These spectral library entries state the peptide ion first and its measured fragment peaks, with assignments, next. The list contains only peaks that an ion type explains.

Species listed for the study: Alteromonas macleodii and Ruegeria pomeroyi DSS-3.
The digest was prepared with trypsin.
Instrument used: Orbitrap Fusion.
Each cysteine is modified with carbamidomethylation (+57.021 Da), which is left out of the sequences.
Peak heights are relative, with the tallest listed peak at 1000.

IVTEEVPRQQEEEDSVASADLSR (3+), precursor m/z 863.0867
175.119  96 "y1"
185.165  728 "a2"
201.123  72 "int(VT)"
203.102  61 "int(TE-CO)"
213.159  396 "b2"
231.097  180 "int(TE)"
314.207  84 "b3"
360.139  241 "int(TEE)"
375.235  311 "y3"
459.209  131 "int(VTEE)"
490.261  69 "y4"
561.298  92 "y5"
572.291  102 "b5"
648.330  318 "y6"
719.367  563 "y7"
768.361  49 "int(PRQQEE)"
818.436  108 "y8"
905.467  252 "y9"
949.949  60 "y17-H2O^2"
950.436  105 "y17-NH3^2"
958.949  664 "y17^2"
1008.483  178 "y18^2"
1020.495  136 "y10"
1063.997  63 "y19-H2O^2"
1073.007  202 "y19^2"
1128.512  53 "y20-H2O^2"
1137.525  154 "y20^2"
1149.539  81 "y11"
1179.044  68 "y21-H2O^2"
1188.052  1000 "y21^2"
1237.590  78 "y22^2"
1278.574  58 "y12"
Chance of being right: 0.99

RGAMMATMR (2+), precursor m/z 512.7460
157.108  147 "y1-H2O"
158.092  218 "y1-NH3"
175.119  748 "y1"
197.103  77 "b2-NH3"
265.118  75 "b5-H2O^2"
289.132  172 "y2-NH3"
416.207  81 "b4"
478.242  63 "y4"
503.738  100 "parent-H2O^2"
504.233  1000 "parent-NH3^2"
547.248  128 "b5"
590.290  104 "a6"
609.283  94 "y5"
618.283  216 "b6"
701.322  106 "b7-H2O"
702.308  126 "b7-NH3"
719.330  264 "b7"
740.326  95 "y6"
811.357  131 "y7"
822.378  233 "a8"
850.375  102 "b8"
868.383  453 "y8"
Chance of being right: 0.99